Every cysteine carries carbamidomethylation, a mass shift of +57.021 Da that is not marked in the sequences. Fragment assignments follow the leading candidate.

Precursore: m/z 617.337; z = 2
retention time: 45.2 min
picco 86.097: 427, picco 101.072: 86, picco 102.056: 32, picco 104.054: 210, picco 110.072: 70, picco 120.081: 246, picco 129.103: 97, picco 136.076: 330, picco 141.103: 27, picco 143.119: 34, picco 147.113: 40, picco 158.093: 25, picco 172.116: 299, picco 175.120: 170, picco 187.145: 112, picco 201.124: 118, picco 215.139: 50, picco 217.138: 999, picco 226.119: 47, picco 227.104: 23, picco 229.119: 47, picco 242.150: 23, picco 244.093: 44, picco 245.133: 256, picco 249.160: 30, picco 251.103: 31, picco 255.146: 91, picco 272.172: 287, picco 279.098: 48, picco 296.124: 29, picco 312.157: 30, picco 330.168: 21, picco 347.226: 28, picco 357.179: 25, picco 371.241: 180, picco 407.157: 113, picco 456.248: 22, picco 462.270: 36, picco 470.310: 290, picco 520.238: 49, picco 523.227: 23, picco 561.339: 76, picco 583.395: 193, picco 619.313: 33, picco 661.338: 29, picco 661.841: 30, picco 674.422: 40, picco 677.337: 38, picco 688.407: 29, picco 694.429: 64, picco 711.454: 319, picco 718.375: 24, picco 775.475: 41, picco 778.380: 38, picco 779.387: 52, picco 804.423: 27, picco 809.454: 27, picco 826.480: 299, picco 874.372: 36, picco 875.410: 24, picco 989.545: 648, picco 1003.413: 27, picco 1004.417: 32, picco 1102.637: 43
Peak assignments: imm(L/I) at 86.10 | imm(Q) at 101.07 | imm(M) at 104.05 | imm(Y) at 136.08 | y1-17 at 158.09 | y1 at 175.12 | a2 at 217.14 | int. QI at 242.15 | int. DQ at 244.09 | b2 at 245.13 | int. YD-28 at 251.10 | y2-17 at 255.15 | y2 at 272.17 | int. YD at 279.10 | int. DQI at 357.18 | y3 at 371.24 | int. YDQ at 407.16 | int. DQIV at 456.25 | y4 at 470.31 | b4 at 523.23 | y5 at 583.40 | y6-17 at 694.43 | y6 at 711.45 | y7-17 at 809.45 | y7 at 826.48 | y8 at 989.55 | y9 at 1102.64
Potential peptides:
* MIYDQIVVPR (99%)
PTMs: none | Molecular formula: C56H92N14O15S | Backbone bonds with an ion: 9 of 9

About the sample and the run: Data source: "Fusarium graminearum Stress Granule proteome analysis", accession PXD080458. Sample: Fusarium graminearum. Conditions of this sample: extract: stress granule-enriched fraction. Protein cleavage by trypsin. Instrument | Q Exactive.